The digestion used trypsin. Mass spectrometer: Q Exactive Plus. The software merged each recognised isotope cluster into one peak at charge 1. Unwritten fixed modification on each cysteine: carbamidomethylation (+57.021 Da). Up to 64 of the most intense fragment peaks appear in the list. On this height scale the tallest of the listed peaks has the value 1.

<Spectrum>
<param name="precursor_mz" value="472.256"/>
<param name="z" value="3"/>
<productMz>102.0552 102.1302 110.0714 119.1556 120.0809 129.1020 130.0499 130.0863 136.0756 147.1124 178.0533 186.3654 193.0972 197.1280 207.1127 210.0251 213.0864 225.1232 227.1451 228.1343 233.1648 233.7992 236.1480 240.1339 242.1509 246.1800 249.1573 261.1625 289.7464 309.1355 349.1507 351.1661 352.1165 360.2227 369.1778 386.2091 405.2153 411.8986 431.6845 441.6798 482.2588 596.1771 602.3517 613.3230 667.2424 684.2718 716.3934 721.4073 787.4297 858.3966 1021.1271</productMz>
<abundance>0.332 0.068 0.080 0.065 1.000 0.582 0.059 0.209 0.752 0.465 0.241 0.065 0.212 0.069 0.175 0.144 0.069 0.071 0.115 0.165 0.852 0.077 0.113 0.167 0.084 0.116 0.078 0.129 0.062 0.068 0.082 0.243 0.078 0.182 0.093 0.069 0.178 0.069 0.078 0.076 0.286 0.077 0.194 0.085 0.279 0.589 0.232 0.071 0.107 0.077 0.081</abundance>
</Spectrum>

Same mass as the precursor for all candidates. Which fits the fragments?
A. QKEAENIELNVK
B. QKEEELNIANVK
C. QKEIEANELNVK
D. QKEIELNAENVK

Option: C; peptide: QKEIEANELNVK.

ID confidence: very high, 99%
Annotated peaks: 147.1124 [y1], 246.1800 [y2], 360.2227 [y3], 602.3517 [y5], 716.3934 [y6], 787.4297 [y7], 386.2091 [b3], 129.1020 [y1-H2O], 130.0863 [y1-NH3], 240.1339 [b2-NH3], 120.0809 [b2-H2O++], 369.1778 [b3-NH3], 482.2588 [b4-NH3], 102.0552 [imm(E)]